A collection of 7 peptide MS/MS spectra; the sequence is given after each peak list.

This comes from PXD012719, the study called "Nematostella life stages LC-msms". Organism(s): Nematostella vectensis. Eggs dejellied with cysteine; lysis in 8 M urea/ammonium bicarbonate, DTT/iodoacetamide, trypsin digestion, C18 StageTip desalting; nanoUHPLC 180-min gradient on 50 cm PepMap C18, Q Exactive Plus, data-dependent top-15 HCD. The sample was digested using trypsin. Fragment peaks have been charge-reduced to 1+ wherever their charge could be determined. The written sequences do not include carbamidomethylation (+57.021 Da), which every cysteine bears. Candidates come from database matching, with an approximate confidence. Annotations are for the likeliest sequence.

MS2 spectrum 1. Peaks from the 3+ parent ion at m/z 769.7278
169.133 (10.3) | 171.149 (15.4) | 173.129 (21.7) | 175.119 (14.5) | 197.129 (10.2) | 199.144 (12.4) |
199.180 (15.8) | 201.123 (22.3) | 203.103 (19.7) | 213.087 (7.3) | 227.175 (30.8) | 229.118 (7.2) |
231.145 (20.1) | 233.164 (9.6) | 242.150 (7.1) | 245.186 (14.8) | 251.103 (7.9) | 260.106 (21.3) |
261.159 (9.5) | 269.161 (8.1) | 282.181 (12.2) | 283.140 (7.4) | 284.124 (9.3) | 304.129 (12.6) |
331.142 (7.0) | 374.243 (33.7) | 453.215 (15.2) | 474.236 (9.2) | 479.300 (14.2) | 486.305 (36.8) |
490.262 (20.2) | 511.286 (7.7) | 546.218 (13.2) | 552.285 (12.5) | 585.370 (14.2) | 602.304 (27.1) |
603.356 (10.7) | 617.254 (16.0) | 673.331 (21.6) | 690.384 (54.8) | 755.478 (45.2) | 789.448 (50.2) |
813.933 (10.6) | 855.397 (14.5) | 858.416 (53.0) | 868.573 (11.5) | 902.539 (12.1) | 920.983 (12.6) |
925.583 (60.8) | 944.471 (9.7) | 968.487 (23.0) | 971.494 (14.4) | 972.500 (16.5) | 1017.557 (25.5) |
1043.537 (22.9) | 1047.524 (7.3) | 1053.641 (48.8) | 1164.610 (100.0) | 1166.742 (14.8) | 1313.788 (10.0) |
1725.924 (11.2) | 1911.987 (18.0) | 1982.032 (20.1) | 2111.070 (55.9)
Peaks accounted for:
| m/z | ion |
|---|---|
| 175.12 | y1 |
| 282.18 | internal-PAI |
| 283.14 | internal-NPA |
| 284.12 | internal-APD |
| 490.26 | y4 |
| 546.22 | internal-PDAFD |
| 603.36 | y5 |
| 690.38 | y6 |
| 789.45 | y7 |
| 902.54 | y8 |
| 1017.56 | y9 |
| 1164.61 | y10 |
Suggested sequence: YMNPAIVAPDAFDIVSISVER, 0.90
PTMs: none
Mass error: -0.0 ppm
Stretches of unproven order: Y1-A11, S18-E20

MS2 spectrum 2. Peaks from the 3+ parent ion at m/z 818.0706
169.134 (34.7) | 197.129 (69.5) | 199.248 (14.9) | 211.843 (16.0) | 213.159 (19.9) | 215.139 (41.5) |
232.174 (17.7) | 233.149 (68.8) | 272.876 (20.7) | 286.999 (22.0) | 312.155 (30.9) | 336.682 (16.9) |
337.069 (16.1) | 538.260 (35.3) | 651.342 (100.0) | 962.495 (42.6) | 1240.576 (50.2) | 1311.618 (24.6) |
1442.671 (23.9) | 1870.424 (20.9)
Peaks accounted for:
| m/z | ion |
|---|---|
| 169.13 | internal-PV-28 |
| 197.13 | internal-PV |
| 213.16 | internal-VL |
| 215.14 | y2-18 |
| 233.15 | y2 |
| 312.16 | internal-PVD |
| 538.26 | b5 |
| 651.34 | b6 |
| 962.50 | b9 |
| 1240.58 | b11 |
| 1311.62 | b12 |
| 1442.67 | b13 |
Suggested sequence: VSDHVLPVDYDAMVETLFTSTL, 0.90
PTMs: none
Mass error: +0.8 ppm
Stretches of unproven order: V1-V5, P7-D9, Y10-D11, V14-S20, T21-L22

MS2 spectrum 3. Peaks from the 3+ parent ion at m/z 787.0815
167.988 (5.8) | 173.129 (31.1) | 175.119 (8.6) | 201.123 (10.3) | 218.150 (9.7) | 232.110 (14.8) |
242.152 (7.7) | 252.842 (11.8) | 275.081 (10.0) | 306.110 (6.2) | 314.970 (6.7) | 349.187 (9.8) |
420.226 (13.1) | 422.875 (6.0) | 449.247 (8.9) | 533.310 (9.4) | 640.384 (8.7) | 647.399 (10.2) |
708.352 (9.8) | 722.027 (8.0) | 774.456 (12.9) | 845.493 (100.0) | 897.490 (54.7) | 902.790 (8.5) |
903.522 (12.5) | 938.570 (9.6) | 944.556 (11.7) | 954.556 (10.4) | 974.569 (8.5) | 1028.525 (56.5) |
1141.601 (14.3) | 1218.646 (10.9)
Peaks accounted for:
| m/z | ion |
|---|---|
| 201.12 | y2-17 |
| 218.15 | y2 |
| 242.15 | internal-IQ |
| 275.08 | internal-NC |
| 349.19 | y3 |
| 420.23 | y4 |
| 449.25 | b8(2+) |
| 533.31 | y5 |
| 640.38 | b6 |
| 708.35 | b12(2+) |
| 774.46 | y7 |
| 845.49 | y8 |
| 897.49 | b8 |
| 944.56 | y9 |
| 1028.53 | b9 |
| 1141.60 | b10 |
| 1218.65 | y11 |
Suggested sequence: KGPMLIQEMINCVAQLIAMAK, 0.99
PTMs: only the fixed ones
Mass error: -2.9 ppm
Stretches of unproven order: K1-I6, Q7-E8, N11-C12, Q15-L16, A20-K21

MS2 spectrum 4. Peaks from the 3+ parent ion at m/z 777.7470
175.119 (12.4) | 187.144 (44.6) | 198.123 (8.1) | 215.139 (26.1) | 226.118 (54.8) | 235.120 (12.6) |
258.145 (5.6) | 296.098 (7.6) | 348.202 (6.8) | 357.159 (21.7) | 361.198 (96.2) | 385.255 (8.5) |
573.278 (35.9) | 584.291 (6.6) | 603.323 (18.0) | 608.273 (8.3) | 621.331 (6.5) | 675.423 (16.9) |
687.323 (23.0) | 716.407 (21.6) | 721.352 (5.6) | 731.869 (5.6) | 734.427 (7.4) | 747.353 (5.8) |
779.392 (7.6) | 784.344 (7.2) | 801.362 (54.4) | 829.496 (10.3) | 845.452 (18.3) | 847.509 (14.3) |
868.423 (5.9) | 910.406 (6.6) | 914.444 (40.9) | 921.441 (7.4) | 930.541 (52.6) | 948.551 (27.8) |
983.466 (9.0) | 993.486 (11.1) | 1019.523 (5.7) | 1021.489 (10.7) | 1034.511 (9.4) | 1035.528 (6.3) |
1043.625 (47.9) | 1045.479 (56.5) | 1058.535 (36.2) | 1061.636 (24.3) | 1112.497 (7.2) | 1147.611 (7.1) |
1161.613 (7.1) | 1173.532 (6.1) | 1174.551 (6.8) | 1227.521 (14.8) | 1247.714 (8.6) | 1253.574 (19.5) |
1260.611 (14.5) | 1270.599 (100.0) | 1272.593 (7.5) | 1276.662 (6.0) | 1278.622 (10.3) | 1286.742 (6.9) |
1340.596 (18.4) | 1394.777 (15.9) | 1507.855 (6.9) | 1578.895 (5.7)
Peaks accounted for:
| m/z | ion |
|---|---|
| 175.12 | y1 |
| 187.14 | a2 |
| 198.12 | internal-PQ-28 |
| 215.14 | b2 |
| 226.12 | internal-PQ |
| 235.12 | internal-PH |
| 348.20 | internal-LPH |
| 357.16 | internal-PQM |
| 361.20 | y2 |
| 573.28 | y4 |
| 621.33 | internal-PHITAT |
| 675.42 | b6 |
| 687.32 | y5 |
| 784.34 | y6-17 |
| 801.36 | y6 |
| 829.50 | b8-18 |
| 847.51 | b8 |
| 914.44 | y7 |
| 930.54 | b9-18 |
| 948.55 | b9 |
| 1043.63 | b10-18 |
| 1045.48 | y8 |
| 1061.64 | b10 |
| 1173.53 | y9 |
| 1253.57 | y10-17 |
| 1270.60 | y10 |
| 1286.74 | b12 |
Suggested sequence: TILPHITATIPQMLNNPDWR, 0.99
PTMs: none
Mass error: -0.6 ppm
Stretches of unproven order: T1-I2, L3-I6, T7-A8, P17-D18

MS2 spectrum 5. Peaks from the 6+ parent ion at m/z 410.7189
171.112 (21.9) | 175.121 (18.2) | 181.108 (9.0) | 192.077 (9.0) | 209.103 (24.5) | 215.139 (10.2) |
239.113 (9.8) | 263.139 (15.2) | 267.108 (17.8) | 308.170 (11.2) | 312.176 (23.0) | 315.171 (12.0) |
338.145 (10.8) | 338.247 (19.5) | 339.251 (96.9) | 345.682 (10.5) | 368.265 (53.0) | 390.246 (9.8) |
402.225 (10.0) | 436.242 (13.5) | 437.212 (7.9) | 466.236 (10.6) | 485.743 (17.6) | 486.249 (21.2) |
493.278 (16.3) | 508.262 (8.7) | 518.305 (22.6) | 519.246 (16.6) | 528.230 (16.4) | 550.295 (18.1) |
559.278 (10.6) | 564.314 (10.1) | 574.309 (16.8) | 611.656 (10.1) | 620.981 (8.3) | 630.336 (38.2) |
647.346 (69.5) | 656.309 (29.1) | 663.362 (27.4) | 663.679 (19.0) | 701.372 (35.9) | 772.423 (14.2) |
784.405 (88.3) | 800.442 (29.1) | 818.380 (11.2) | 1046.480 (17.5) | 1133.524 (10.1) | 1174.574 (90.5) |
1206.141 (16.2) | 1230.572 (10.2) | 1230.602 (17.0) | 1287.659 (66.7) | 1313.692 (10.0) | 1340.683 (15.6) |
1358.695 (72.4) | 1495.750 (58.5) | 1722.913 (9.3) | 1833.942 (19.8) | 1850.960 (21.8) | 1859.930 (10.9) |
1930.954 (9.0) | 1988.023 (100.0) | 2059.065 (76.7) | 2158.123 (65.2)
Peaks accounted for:
| m/z | ion |
|---|---|
| 171.11 | internal-GI |
| 181.11 | internal-AH-28 |
| 209.10 | internal-AH |
| 239.11 | internal-HE-28 |
| 267.11 | internal-HE |
| 308.17 | internal-VAH |
| 315.17 | y5-18(2+) |
| 338.15 | internal-AHE |
| 390.25 | y3 |
| 437.21 | internal-VAHE |
| 485.74 | y7(2+) |
| 486.25 | y7(2+) isotope |
| 493.28 | internal-HEIL |
| 518.31 | y4 |
| 559.28 | y8(2+) |
| 647.35 | y5 |
| 784.41 | y6 |
| 1174.57 | y9 |
| 1287.66 | y10 |
| 1340.68 | y11-18 |
| 1358.70 | y11 |
| 1495.75 | y12 |
| 1833.94 | y15-17 |
| 1850.96 | y15 |
| 1988.02 | y16 |
| 2059.07 | y17 |
| 2158.12 | y18 |
Suggested sequence: MGIVAHEILHALGFWHEQSRK, 0.99
PTMs: none
Mass error: +0.2 ppm
Stretches of unproven order: M1-I3, E7-L9, S19-K21

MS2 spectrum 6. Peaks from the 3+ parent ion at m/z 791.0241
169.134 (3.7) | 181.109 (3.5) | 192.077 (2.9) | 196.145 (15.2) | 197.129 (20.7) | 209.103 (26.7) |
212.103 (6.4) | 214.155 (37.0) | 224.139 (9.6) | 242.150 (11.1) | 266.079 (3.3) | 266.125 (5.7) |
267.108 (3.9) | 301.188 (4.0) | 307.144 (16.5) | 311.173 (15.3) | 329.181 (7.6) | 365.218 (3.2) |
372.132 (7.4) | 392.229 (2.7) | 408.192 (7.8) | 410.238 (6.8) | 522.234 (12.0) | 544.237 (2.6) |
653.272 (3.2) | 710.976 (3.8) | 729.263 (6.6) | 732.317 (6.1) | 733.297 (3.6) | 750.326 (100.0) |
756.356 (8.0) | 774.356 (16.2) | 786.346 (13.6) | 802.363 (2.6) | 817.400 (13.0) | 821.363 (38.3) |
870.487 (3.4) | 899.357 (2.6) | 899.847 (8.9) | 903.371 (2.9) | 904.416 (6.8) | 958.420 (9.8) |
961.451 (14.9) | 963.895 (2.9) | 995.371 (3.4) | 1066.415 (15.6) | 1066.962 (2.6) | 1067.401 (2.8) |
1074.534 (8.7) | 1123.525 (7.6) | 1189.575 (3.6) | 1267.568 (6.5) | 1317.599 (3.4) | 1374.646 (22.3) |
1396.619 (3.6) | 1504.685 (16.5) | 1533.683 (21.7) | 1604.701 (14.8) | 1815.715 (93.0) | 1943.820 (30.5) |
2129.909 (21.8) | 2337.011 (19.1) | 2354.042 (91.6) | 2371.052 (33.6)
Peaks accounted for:
| m/z | ion |
|---|---|
| 181.11 | internal-HA-28 |
| 209.10 | internal-HA |
| 212.10 | internal-PN |
| 214.16 | a2 |
| 224.14 | b2-18 |
| 242.15 | b2 |
| 267.11 | internal-EH |
| 301.19 | a3 |
| 307.14 | y2 |
| 311.17 | b3-18 |
| 329.18 | b3 |
| 372.13 | internal-PNC |
| 408.19 | y3 |
| 410.24 | b4-18 |
| 522.23 | y4 |
| 544.24 | y9(2+) |
| 653.27 | y5 |
| 732.32 | y6-18 |
| 733.30 | y6-17 |
| 750.33 | y6 |
| 802.36 | b15-18(2+) |
| 821.36 | y7 |
| 899.36 | y16-18(2+) |
| 899.85 | y16-17(2+) |
| 958.42 | y8 |
| 963.90 | y17-17(2+) |
| 1267.57 | b12-17 |
| 1396.62 | b13-17 |
| 1533.68 | b14-17 |
| 1604.70 | b15-17 |
| 1815.72 | y16 |
| 1943.82 | y17 |
| 2129.91 | y19 |
| 2371.05 | p |
Suggested sequence: QISVKPNCANGDEHAPMNTCK, 0.99
PTMs: only the fixed ones
Mass error: -0.4 ppm
Stretches of unproven order: Q1-I2, P6-D12, C20-K21

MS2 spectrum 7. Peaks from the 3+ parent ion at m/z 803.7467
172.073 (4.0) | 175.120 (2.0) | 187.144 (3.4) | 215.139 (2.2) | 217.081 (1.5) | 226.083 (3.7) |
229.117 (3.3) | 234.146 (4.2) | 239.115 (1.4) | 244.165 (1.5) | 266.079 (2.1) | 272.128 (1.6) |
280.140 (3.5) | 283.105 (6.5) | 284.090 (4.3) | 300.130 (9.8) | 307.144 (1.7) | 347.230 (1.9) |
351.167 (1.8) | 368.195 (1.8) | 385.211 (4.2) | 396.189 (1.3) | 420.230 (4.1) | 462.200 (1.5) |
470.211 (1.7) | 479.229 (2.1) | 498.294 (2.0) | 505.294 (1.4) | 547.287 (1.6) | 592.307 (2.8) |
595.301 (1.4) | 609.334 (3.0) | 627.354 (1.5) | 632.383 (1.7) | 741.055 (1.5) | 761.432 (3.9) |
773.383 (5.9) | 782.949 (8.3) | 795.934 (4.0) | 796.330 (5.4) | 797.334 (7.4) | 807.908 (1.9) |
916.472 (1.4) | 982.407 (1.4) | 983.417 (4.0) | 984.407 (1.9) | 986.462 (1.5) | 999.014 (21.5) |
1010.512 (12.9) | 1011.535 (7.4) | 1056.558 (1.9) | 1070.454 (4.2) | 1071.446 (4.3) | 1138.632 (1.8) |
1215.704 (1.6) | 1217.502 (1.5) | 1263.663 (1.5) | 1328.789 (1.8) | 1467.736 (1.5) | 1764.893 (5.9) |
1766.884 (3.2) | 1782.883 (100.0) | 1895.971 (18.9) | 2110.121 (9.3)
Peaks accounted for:
| m/z | ion |
|---|---|
| 172.07 | b2 |
| 187.14 | internal-LT-28 |
| 215.14 | internal-LT |
| 234.15 | y2 |
| 283.11 | b3-17 |
| 300.13 | b3 |
| 347.23 | y3 |
| 396.19 | b4-17 |
| 505.29 | y5 |
| 609.33 | b6-18 |
| 627.35 | b6 |
| 807.91 | y16(2+) |
| 999.01 | y20(2+) |
| 1010.51 | y10 |
| 1138.63 | y11 |
| 1764.89 | y18-18 |
| 1782.88 | y18 |
| 1895.97 | y19 |
| 2110.12 | y21 |
Suggested sequence: GNQLTLPASSSNTKPSSSFSALSK, 0.90
PTMs: none
Mass error: -0.0 ppm
Stretches of unproven order: G1-N2, P7-A8, S9-T13, P15-F19, S20-A21, S23-K24